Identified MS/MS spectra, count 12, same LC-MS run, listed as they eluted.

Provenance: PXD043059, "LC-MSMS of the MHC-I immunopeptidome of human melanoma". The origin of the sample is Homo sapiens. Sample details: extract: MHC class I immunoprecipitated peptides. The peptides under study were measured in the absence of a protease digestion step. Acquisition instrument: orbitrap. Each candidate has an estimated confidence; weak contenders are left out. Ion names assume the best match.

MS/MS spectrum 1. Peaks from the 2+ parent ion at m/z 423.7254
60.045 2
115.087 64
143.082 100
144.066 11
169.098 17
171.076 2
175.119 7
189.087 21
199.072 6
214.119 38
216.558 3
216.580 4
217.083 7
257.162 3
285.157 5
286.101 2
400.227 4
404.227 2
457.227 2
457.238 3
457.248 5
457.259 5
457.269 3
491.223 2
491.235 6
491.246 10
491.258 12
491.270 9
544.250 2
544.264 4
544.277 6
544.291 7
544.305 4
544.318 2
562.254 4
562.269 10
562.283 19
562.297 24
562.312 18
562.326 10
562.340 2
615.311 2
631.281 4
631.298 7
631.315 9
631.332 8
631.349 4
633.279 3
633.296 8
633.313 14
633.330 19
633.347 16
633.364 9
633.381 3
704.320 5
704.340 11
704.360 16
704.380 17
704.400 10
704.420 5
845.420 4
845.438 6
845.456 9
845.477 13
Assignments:
60.05: imm S
115.09: a2
143.08: b2
175.12: y1
214.12: b3
257.16: a4
285.16: b4
404.23: y3
491.26: y4
544.28: y5-H2O
562.30: y5
633.33: y6
704.36: y7
Sequence: AAAAASQTR
Match probability: 0.99
Modified residues: none
Backbone bonds with an ion: 6 of 8
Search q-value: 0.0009
Observed mass: 845.436 Da

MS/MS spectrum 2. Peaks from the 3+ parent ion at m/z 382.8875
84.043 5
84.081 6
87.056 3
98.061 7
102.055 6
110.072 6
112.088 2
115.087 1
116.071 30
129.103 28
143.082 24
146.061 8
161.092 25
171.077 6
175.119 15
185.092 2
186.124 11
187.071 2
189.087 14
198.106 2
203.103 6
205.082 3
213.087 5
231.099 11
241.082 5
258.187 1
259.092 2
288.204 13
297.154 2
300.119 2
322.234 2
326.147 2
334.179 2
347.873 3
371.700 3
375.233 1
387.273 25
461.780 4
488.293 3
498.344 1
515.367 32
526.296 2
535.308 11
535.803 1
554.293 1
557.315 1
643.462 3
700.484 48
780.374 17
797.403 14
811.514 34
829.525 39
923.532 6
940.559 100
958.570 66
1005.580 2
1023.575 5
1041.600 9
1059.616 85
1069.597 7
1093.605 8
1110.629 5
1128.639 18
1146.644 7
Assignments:
84.04: imm E-H2O
84.08: imm K-NH3
102.06: imm E
112.09: imm R-NH3
161.09: a2
171.08: b2-H2O
175.12: y1
186.12: GK internal
187.07: EG internal
189.09: b2
203.10: TE-CO internal
213.09: TE-H2O internal
231.10: TE internal
241.08: EE-H2O internal
258.19: y4^2
259.09: EE internal
288.20: y2
300.12: b3-H2O
322.23: y5^2
387.27: y3
498.34: y4-NH3
515.37: y4
643.46: y5
700.48: y6
811.51: y7-H2O
829.53: y7
940.56: y8-H2O
958.57: y8
1041.60: y9-H2O
1059.62: y9
1146.64: parent
Sequence: STEEGKKVLR
Match probability: 0.99
Modified residues: none
Backbone bonds with an ion: 9 of 9
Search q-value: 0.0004
Observed mass: 1145.641 Da

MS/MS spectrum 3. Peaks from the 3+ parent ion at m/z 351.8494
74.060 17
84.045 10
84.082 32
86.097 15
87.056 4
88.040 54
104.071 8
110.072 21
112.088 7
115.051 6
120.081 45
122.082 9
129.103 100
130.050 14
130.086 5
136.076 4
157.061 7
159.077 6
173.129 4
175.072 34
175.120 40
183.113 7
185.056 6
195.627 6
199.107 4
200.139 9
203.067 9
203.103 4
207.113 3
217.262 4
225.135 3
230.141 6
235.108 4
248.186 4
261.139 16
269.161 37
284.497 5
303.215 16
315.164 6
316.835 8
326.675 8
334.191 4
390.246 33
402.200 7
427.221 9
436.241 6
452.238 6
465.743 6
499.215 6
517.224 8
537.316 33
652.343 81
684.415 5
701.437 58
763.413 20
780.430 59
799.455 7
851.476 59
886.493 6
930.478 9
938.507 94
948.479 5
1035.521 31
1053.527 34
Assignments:
84.08: imm K-NH3
88.04: a1
112.09: imm R-NH3
120.08: imm F
159.08: SA internal
175.07: a2
175.12: y1
185.06: b2-H2O
195.63: y3^2
200.14: AK internal
203.07: b2
207.11: FS-CO internal
235.11: FS internal
269.16: y4^2
284.50: y7^3
303.22: y2
315.16: AKD internal
326.68: y5^2
390.25: y3
402.20: b4
499.22: b5-H2O
517.22: b5
537.32: y4
652.34: y5
763.41: y6-NH3
780.43: y6
851.48: y7
938.51: y8
Sequence: DSAKDFSKR
Match probability: 0.99
Modified residues: none
Backbone bonds with an ion: 8 of 8
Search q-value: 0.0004
Observed mass: 1052.526 Da

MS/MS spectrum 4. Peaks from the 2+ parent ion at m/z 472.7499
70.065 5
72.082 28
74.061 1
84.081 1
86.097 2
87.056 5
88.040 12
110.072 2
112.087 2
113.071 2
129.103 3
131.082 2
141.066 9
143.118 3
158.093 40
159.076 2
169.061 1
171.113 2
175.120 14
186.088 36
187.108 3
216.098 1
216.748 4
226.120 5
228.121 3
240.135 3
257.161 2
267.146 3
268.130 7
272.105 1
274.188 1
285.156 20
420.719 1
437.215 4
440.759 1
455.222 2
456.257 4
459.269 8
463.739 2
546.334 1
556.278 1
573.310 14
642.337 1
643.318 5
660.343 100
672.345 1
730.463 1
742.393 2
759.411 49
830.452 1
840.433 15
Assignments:
72.08: imm V
87.06: a1
112.09: imm R-NH3
143.12: AV-CO internal
158.09: a2
169.06: b2-NH3
171.11: AV internal
175.12: y1
186.09: b2
187.11: VS internal
257.16: a3
267.15: b3-H2O
268.13: b3-NH3
274.19: y2
285.16: b3
459.27: y4
463.74: parent-H2O^2
556.28: y5-NH3
573.31: y5
642.34: y6-H2O
643.32: y6-NH3
660.34: y6
742.39: y7-NH3
759.41: y7
830.45: y8
Sequence: NAVSNGQVR
Match probability: 0.99
Modified residues: none
Backbone bonds with an ion: 7 of 8
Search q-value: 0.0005
Observed mass: 943.485 Da

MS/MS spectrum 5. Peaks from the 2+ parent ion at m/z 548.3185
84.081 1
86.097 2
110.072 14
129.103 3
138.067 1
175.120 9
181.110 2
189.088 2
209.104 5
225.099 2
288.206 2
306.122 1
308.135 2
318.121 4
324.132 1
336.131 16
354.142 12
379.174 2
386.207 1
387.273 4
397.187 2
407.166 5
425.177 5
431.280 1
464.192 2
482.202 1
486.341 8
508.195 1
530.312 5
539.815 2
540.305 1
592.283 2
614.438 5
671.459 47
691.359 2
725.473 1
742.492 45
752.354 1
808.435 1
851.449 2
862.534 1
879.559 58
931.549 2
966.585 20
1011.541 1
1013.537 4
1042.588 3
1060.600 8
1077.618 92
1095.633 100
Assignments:
84.08: imm K-NH3
86.10: imm L/I
110.07: imm H
175.12: y1
181.11: HA-CO internal
189.09: a2
209.10: HA internal
225.10: SH internal
288.21: y2
336.13: b3-H2O
354.14: b3
387.27: y3
397.19: a4
407.17: b4-H2O
425.18: b4
464.19: b5-H2O
482.20: b5
486.34: y4
592.28: b6-H2O
614.44: y5
671.46: y6
691.36: b7-H2O
725.47: y7-NH3
742.49: y7
808.44: b8
862.53: y8-NH3
879.56: y8
966.59: y9
1095.63: parent
Sequence: ESHAGKVVLR
Match probability: 0.99
Modified residues: none
Backbone bonds with an ion: 9 of 9
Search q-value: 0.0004
Observed mass: 1094.622 Da

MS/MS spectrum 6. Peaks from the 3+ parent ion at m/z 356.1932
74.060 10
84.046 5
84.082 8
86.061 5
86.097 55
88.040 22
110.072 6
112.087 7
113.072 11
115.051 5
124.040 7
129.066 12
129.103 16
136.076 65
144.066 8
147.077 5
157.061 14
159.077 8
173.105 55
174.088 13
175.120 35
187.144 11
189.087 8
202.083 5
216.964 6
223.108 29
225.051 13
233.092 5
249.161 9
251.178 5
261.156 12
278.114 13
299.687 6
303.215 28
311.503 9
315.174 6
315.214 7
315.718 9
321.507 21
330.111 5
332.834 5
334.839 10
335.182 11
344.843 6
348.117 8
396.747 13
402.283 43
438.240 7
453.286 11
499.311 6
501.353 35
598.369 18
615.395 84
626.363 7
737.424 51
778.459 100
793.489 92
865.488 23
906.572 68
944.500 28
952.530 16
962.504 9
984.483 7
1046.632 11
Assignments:
84.08: imm K-NH3
112.09: imm R-NH3
136.08: imm Y
174.09: a2
175.12: y1
202.08: b2
251.18: y4^2
299.69: y5-NH3^2
303.22: y2
402.28: y3
501.35: y4
598.37: y5-NH3
615.40: y5
778.46: y6
865.49: y7
952.53: y8
Sequence: NSSYNVVKR
Match probability: 0.99
Modified residues: none
Backbone bonds with an ion: 8 of 8
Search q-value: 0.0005
Observed mass: 1065.558 Da

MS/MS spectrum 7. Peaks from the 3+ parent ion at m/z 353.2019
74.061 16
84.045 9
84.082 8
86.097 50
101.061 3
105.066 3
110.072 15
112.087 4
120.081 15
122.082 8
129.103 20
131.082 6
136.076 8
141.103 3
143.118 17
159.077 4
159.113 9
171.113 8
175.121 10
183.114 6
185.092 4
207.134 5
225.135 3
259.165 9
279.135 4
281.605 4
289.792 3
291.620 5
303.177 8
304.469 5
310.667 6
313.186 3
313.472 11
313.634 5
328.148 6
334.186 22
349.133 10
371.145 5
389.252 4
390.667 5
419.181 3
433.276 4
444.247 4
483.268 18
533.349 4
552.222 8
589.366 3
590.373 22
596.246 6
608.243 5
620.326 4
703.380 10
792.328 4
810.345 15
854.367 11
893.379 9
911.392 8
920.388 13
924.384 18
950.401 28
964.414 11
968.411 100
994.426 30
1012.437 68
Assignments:
110.07: imm H
112.09: imm R-NH3
143.12: a2
171.11: b2
175.12: y1
310.67: y5^2
444.25: y8^2
483.27: y4
620.33: y5
Sequence: AVAPVHPPNR
Match probability: 0.90
Modified residues: none
Backbone bonds with an ion: 4 of 9
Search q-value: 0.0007
Observed mass: 1056.584 Da

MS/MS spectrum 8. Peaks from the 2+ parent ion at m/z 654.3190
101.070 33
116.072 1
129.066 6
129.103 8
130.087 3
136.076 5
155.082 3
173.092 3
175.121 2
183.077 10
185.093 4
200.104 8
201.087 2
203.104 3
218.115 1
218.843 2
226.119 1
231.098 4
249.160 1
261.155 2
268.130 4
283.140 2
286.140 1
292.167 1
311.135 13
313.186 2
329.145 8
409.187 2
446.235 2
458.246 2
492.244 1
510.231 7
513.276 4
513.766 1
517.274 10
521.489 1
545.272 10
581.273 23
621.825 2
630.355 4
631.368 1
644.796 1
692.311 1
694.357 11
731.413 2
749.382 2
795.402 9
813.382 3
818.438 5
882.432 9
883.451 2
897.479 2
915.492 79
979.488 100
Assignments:
101.07: imm Q
173.09: a2
175.12: y1
183.08: b2-H2O
185.09: PS internal
200.10: AQ internal
201.09: b2
226.12: QP internal
268.13: PST-H2O internal
286.14: PST internal
311.14: b3-H2O
329.15: b3
409.19: y3
446.24: y4-CH4SO
510.23: y4
517.27: y5-CH4SO
545.27: y10-H2O^2
581.27: y5
630.36: y6-CH4SO
694.36: y6
795.40: y7
818.44: y8-CH4SO
882.43: y8
915.49: y9-CH4SO
979.49: y9
Sequence: EAQPSTIATSM[Oxidation]R
Match probability: 0.99
Modified residues: oxidation on M11
Backbone bonds with an ion: 9 of 11
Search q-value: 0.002
Observed mass: 1306.623 Da

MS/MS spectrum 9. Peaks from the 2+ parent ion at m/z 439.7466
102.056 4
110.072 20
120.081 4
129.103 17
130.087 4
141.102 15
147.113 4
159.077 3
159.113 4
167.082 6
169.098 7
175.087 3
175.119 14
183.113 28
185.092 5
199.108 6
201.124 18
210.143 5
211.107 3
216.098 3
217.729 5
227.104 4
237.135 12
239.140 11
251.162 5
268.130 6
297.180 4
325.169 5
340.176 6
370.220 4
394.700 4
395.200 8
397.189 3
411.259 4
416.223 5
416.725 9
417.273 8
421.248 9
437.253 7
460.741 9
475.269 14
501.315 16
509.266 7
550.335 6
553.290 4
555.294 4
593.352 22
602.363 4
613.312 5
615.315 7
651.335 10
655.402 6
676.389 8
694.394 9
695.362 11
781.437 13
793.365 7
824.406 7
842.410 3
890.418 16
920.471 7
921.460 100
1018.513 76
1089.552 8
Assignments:
110.07: imm H
167.08: b2-H2O
175.12: y1
185.09: b2
268.13: b3-H2O
297.18: y5^2
593.35: y5
676.39: y6-H2O
694.39: y6
781.44: y7
Sequence: PSTPIAHR
Match probability: 0.95
Modified residues: none
Backbone bonds with an ion: 4 of 7
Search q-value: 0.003
Observed mass: 877.479 Da

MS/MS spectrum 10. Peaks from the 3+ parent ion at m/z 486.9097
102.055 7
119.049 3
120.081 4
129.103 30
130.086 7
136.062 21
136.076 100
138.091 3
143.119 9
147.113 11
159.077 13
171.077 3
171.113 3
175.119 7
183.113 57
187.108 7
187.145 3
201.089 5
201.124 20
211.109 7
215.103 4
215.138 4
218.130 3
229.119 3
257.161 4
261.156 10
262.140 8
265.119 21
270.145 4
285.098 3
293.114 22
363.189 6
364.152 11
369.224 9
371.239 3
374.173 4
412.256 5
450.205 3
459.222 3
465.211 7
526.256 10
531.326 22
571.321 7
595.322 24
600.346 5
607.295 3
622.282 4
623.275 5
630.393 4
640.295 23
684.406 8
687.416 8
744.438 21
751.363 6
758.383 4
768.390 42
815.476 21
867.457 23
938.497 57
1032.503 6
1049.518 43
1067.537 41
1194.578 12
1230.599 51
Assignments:
102.06: a1
129.10: y1-H2O
130.09: y1-NH3
136.08: imm Y
143.12: AV-CO internal
147.11: y1
171.11: AV internal
201.09: EA internal
201.12: a2
211.11: b2-H2O
229.12: b2
262.14: y2
265.12: YT internal
293.11: YE internal
363.19: y3
364.15: YEA internal
374.17: b3-H2O
526.26: y4
607.30: y10-NH3^2
622.28: y5-H2O
640.30: y5
751.36: y6-NH3
768.39: y6
867.46: y7
938.50: y8
1049.52: y9-H2O
1067.54: y9
1230.60: y10
Sequence: EVYEAVKNYTDK
Match probability: 0.99
Modified residues: none
Backbone bonds with an ion: 10 of 11
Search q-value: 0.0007
Observed mass: 1457.707 Da

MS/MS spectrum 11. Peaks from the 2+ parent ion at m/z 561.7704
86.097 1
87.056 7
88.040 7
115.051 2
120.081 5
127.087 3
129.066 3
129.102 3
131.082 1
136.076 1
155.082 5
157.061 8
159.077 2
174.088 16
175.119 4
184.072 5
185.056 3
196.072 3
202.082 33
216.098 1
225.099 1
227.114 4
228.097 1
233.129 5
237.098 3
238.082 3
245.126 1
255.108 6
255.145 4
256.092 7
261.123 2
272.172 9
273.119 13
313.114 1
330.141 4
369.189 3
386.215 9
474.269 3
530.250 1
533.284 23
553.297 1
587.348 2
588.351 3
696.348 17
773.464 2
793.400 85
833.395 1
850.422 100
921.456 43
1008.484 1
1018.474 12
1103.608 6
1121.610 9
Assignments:
87.06: a1
120.08: imm F
127.09: GP-CO internal
129.07: AG internal
131.08: SA-CO internal
136.08: imm Y
155.08: GP internal
159.08: SA internal
174.09: a2
175.12: y1
184.07: b2-H2O
185.06: b2-NH3
202.08: b2
216.10: SAG internal
233.13: PY-CO internal
245.13: a3
255.11: b3-H2O
255.15: y2-NH3
256.09: b3-NH3
261.12: PY internal
272.17: y2
273.12: b3
313.11: b4-NH3
330.14: b4
369.19: y3-NH3
386.22: y3
533.28: y4
696.35: y5
793.40: y6
833.40: y7-NH3
850.42: y7
921.46: y8
1008.48: y9
Sequence: NSAGPYFNPR
Match probability: 0.99
Modified residues: none
Backbone bonds with an ion: 9 of 9
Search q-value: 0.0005
Observed mass: 1121.526 Da

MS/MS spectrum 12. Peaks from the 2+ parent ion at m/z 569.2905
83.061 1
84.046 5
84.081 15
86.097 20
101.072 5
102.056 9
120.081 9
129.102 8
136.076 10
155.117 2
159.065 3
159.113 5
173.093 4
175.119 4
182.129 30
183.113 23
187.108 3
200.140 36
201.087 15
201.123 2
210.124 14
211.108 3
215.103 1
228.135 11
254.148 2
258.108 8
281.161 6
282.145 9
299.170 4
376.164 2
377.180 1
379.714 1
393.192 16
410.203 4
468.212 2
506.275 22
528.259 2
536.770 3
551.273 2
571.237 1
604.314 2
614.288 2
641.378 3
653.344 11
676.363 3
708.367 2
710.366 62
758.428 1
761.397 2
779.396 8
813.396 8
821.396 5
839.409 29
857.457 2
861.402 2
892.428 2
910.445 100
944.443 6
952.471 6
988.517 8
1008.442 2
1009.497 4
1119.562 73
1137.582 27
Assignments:
84.05: imm E-H2O
86.10: imm L/I
101.07: a1
102.06: imm E
120.08: imm F
173.09: AE-CO internal
183.11: IS-H2O internal
200.14: a2
201.09: AE internal
201.12: IS internal
210.12: b2-H2O
211.11: b2-NH3
228.14: b2
258.11: AEG internal
281.16: b3-H2O
282.15: b3-NH3
299.17: b3
376.16: y3-NH3
393.19: y3
410.20: b4-H2O
468.21: b5-NH3
506.28: y4
614.29: b6-H2O
653.34: y5
710.37: y6
821.40: y7-H2O
839.41: y7
892.43: y8-H2O
910.45: y8
988.52: b9
Sequence: QVAEGFISRM
Match probability: 0.99
Modified residues: none
Backbone bonds with an ion: 7 of 9
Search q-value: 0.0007
Observed mass: 1136.566 Da